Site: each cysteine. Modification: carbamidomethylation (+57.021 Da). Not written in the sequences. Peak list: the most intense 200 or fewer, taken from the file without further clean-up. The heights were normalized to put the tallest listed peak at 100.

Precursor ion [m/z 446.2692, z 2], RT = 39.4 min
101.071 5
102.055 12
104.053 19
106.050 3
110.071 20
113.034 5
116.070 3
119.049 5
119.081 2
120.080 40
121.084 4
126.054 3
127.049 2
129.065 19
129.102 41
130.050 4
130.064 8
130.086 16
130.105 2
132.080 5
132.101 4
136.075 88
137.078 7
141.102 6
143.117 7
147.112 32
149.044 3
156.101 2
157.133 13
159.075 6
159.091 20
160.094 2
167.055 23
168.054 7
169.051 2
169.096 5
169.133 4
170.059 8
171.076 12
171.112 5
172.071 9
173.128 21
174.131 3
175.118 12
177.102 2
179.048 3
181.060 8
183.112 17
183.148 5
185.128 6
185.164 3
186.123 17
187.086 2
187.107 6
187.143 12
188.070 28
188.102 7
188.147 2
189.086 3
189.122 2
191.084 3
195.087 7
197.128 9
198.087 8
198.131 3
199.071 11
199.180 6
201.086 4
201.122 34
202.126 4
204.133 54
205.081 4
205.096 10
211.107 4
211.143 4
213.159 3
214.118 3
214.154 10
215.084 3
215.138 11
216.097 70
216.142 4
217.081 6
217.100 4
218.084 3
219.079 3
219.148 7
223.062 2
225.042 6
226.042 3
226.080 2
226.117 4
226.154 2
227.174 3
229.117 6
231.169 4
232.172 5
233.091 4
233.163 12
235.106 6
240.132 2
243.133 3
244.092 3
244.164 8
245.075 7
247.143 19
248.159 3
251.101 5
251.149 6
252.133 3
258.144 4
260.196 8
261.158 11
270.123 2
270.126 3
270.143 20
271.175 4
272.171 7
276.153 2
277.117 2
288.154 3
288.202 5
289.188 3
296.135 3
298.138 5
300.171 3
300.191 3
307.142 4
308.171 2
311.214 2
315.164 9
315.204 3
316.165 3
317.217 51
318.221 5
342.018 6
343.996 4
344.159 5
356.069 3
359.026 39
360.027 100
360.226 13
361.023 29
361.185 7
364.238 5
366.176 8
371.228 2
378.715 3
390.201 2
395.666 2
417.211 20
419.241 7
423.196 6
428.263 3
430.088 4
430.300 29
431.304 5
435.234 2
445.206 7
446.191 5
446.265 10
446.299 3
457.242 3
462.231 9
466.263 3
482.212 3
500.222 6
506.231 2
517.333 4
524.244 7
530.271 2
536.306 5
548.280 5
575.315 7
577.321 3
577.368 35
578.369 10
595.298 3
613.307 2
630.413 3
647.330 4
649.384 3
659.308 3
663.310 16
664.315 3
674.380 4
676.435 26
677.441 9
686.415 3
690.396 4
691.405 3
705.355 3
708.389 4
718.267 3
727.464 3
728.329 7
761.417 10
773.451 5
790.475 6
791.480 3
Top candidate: TNVFIIGK (firm)
Modified residues: none; Calculated monoisotopic mass: 890.5226 Da; Precursor error: +1.4 ppm; Share of listed intensity explained: 31%; Backbone bonds with an ion: 7 of 7; Source protein: 40S ribosomal protein S4 (LOC116290685, A0A6P8HDA6); Stretches of unproven order: none
Identified fragments: y1 at 147.112, y2 at 204.133, y3 at 317.217, y4 at 430.300, y5 at 577.368, y5²⁺ at 289.188, y6 at 676.435, y7 at 790.475, b2 at 216.097, b3 at 315.164, b4 at 462.231, b5 at 575.315, y1-H2O at 129.102, y1-NH3 at 130.086, y2-H2O at 186.123, y2-NH3 at 187.107, y3-NH3 at 300.191, y7-NH3 at 773.451, b2-H2O at 198.087, b2-NH3 at 199.071, b3-NH3 at 298.138, a2 at 188.102, precursor²⁺ at 446.265, internal-VFI at 360.226, internal-NVF at 361.185, F immonium at 120.080, F immonium iso1 at 121.084, b2 iso1 at 217.100, b3 iso1 at 316.165, y3 iso1 at 318.221, y4 iso1 at 431.304, y5 iso1 at 578.369, y6 iso1 at 677.441, y7 iso1 at 791.480

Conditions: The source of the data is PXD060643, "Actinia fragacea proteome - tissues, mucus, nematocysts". The sample was obtained from Actinia fragacea. Recorded for this sample: extract: SDT buffer protein extract, trypsin digest. The enzyme used for digestion was trypsin. Data acquired on Q Exactive HF.